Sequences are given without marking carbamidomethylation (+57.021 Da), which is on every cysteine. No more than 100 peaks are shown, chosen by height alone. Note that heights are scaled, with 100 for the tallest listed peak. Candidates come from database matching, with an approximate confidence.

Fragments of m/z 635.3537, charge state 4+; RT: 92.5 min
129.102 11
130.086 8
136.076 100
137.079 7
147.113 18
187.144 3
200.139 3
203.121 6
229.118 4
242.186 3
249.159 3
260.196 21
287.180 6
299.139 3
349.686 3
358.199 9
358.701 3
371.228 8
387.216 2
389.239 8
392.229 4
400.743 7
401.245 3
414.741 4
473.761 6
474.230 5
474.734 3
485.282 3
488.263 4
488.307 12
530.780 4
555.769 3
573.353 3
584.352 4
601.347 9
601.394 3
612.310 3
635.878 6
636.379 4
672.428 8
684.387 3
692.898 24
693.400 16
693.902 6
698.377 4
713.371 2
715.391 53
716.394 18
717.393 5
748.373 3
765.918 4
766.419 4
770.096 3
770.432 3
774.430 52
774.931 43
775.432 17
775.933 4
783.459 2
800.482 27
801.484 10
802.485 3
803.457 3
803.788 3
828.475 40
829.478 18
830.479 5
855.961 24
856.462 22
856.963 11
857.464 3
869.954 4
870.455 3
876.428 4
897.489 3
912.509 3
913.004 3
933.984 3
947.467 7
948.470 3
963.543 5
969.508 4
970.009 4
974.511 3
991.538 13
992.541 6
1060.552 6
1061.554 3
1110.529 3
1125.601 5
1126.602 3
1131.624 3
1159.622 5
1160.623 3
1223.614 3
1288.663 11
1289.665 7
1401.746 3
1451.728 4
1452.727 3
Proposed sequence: MVRTINLYYNNRTVQAIVELK
Chance of being right: 99%
Mods: none
Formula: C113H188N32O32S
Explained intensity: 83%
Bonds covered: 15 of 20
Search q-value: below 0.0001
Measured neutral mass: 2537.386 Da
Interpreted peaks: 147.113 = y1; 260.196 = y2; 389.239 = y3; 488.307 = y4; 601.394 = y5; 672.428 = y6; 800.482 = y7; 400.743 = y7++; 692.898 = y12++; 774.430 = y13++; 855.961 = y14++; 912.509 = y15++; 684.387 = y17+++; 770.096 = y19+++; 387.216 = b3; 488.263 = b4; 601.347 = b5; 715.391 = b6; 358.199 = b6++; 828.475 = b7; 414.741 = b7++; 991.538 = b8; 869.954 = b14++; 933.984 = b15++; 969.508 = b16++; 129.102 = y1-H2O; 130.086 = y1-NH3; 242.186 = y2-H2O; 371.228 = y3-H2O; 783.459 = y7-NH3; 392.229 = y7-NH3++; 765.918 = y13-NH3++; 349.686 = b6-NH3++; 974.511 = b8-NH3; 203.121 = a2; 573.353 = a5; 963.543 = a8; 229.118 = internal VE; 485.282 = internal RTIN; 136.076 = Y immonium; 137.079 = Y immonium iso1; 358.701 = b6++ iso1; 401.245 = y7++ iso1; 693.400 = y12++ iso1; 693.902 = y12++ iso2; 716.394 = b6 iso1; 717.393 = b6 iso2; 766.419 = y13-NH3++ iso1; 770.432 = y19+++ iso1; 774.931 = y13++ iso1; 775.432 = y13++ iso2; 775.933 = y13++ iso3; 801.484 = y7 iso1; 802.485 = y7 iso2; 829.478 = b7 iso1; 830.479 = b7 iso2; 856.462 = y14++ iso1; 856.963 = y14++ iso2; 857.464 = y14++ iso3; 870.455 = b14++ iso1; 913.004 = y15++ iso1; 970.009 = b16++ iso1; 992.541 = b8 iso1

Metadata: For digestion, trypsin was used. MS/MS on Orbitrap Exploris 480, fragmentation by HCD.